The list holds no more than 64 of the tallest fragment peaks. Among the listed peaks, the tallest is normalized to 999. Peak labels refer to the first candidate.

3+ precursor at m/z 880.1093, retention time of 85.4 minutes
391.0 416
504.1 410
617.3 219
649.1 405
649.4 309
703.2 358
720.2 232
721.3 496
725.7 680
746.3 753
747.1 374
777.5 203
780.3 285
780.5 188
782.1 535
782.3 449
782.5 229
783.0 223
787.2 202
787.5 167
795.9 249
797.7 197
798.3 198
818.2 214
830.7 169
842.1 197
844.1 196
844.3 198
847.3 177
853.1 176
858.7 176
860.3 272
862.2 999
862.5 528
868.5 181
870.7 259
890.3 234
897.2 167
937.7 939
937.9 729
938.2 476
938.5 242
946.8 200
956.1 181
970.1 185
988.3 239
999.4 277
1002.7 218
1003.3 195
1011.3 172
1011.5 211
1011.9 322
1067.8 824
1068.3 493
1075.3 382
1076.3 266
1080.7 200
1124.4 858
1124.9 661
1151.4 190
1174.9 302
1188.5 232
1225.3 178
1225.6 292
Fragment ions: y3 391.0, y4 504.1, y5 617.3, b8^2 725.7, y6 746.3, y6 M+1 747.1, b9^2 782.1, b10-H2O^2 830.7, y14^2 or b11^2 890.3, b12^2 946.8, b5 988.3, b13^2 1011.9, b14^2 1067.8, y9 1075.3, y9 M+1 1076.3, b15^2 1124.4, b6 1151.4, b16^2 1174.9, y10 1188.5
ID: [+304.2071]-DYFEEYGK[+114.0317]IDTIEIITDR (confidence 90%)
Mods: a TMTpro tag on the N-terminus and glutarylation on K8
Calculated monoisotopic mass: 2637.3022 Da
Mass error: +1.5 ppm
Protein match: Heterogeneous nuclear ribonucleoproteins A2/B1 (HNRNPA2B1, P22626)
Species: Homo sapiens
Stretches of unproven order: D1-E5, G7-K8, D10-I12, D17-R18

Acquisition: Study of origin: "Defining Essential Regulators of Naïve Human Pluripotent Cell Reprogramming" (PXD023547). Origin (species): Homo sapiens. Dual cross-linking (DSG, formaldehyde), feeder depletion, nuclear chromatin sonication, anti-PCGF3+5 immunoprecipitation, on-bead trypsin digestion, TMT 16-plex labelling (qPLEX-RIME), Orbitrap Fusion Lumos LC-MS/MS; processed in Proteome Discoverer. Sample conditions: material: pluripotent stem cell chromatin; extract: anti-PCGF3+5 chromatin immunoprecipitation (RIME). The protease used was trypsin. Spectra from Orbitrap Fusion Lumos, fragmentation method CID. Fragment masses are of low resolution, good to about 0.5 m/z.